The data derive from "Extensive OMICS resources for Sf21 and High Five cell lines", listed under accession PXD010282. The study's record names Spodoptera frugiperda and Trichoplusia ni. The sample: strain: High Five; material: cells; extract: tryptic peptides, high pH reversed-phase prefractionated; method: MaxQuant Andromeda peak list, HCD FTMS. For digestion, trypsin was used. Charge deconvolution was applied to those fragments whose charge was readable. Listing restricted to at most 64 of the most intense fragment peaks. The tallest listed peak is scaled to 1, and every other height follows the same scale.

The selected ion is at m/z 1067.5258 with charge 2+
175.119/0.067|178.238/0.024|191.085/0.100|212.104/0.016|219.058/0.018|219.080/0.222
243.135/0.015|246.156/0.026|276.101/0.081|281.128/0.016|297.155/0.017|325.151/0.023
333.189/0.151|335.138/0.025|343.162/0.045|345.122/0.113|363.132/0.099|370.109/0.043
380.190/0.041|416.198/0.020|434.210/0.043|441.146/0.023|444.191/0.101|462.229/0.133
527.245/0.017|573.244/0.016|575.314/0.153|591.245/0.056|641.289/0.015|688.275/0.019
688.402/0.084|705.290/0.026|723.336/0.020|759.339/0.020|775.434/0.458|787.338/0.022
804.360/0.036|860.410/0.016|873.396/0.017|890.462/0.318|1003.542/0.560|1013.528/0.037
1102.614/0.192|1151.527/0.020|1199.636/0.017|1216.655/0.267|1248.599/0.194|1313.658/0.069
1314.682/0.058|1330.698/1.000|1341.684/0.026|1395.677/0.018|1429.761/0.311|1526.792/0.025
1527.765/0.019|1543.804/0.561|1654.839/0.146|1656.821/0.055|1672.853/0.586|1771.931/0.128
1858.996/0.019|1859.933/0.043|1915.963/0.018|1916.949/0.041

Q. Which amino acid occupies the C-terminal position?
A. R (arginine).

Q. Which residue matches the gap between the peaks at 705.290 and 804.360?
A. The observed gap, 99.070, agrees with the residue mass of valine (V), 99.068.

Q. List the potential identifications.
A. M[+15.9949]AGSVENVNNVLDSLLESAR, probability 0.99

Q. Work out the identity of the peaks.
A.
1330.70 y12
1543.80 y14
1003.54 y9
775.43 y7
890.46 y8
1429.76 y13
1216.66 y11
219.08 b2
1102.61 y10
575.31 y5
333.19 y3
462.23 y4
1771.93 y16
345.12 b4-H2O
444.19 b5-H2O
191.09 a2
363.13 b4
688.40 y6
276.10 b3
1313.66 y12-NH3
175.12 y1
591.25 b6
343.16 int(VEN)
804.36 b8
246.16 y2
705.29 b7
1526.79 y14-NH3
335.14 a4
325.15 int(VEN-H2O)
787.34 b8-NH3
1915.96 y18
1199.64 y11-NH3
527.25 b6-CH4SO
573.24 b6-H2O
212.10 b3-CH4SO
641.29 b7-CH4SO
243.14 int(LE)

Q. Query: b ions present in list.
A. b2, b3, b4, b6, b7 and b8.